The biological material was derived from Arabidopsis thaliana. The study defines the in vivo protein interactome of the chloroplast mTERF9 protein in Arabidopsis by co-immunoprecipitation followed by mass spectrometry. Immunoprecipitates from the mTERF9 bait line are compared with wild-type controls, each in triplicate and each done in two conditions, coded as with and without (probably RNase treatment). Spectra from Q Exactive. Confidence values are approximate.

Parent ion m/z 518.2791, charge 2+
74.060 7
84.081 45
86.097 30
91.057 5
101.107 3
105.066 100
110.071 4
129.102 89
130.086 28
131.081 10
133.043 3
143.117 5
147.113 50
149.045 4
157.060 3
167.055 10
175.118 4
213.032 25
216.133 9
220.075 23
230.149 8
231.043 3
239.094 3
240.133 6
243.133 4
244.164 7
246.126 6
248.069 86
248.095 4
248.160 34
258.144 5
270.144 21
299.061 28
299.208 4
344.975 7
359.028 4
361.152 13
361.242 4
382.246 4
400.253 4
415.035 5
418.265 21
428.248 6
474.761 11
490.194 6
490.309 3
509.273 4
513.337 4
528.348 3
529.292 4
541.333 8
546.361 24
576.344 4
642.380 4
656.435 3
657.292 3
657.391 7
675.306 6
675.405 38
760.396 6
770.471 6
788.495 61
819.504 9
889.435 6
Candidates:
1. SC[+57.0215]LEKGITK, probability 99%
Mods: carbamidomethylation on C2
Elemental formula: C43H78N12O15S
Monoisotopic mass: 1034.5430 Da
Share of listed intensity explained: 67%
Cleavages seen: 8 of 8
Protein: Large ribosomal subunit protein uL18c (RPL18, Q9SX68)
Organism: Arabidopsis thaliana
Neutral mass: 1034.544 Da
Order not shown by the fragments: none
Ion assignments:
mz,ion
74.060,imm(T)
84.081,imm(K-NH3)
86.097,imm(L/I)
101.107,imm(K)
129.102,y1-H2O
130.086,y1-NH3
133.043,imm(C(cam))
147.113,y1
220.075,a2
230.149,y2-H2O
240.133,internal EK-H2O
243.133,internal LE
248.069,b2
248.160,y2
258.144,internal EK
299.208,internal KGI
361.152,b3
361.242,y3
400.253,y4-H2O
418.265,y4
428.248,internal LEKG
474.761,y8(2+)
490.194,b4
509.273,prec-H2O(2+)
528.348,y5-H2O
546.361,y5
657.292,b6-H2O
657.391,y6-H2O
675.306,b6
675.405,y6
770.471,y7-H2O
788.495,y7
889.435,b8